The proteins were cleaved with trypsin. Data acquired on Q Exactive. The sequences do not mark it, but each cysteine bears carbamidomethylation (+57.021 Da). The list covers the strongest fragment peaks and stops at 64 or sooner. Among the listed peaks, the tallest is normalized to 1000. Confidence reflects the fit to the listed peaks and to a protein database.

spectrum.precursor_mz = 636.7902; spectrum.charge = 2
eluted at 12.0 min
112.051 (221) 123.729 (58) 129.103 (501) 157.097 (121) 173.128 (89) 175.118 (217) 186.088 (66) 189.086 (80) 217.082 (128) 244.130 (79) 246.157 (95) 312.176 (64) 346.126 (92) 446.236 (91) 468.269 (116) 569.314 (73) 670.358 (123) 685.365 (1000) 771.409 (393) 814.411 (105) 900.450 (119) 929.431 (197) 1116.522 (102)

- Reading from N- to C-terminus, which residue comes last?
  That is arginine (R).

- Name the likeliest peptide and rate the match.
  1. TGGQDEPAAAEAR: 90%

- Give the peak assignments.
  y1 at 175.118 | y2 at 246.157 | y4 at 446.236 | y7 at 685.365 | y8 at 814.411 | y9 at 929.431 | internal-GQ at 186.088

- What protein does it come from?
  Regulatory protein VirG (Pden_3439, A1B7L6), residues 120 to 132.

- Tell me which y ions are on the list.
  y1, y2, y4, y7, y8 and y9.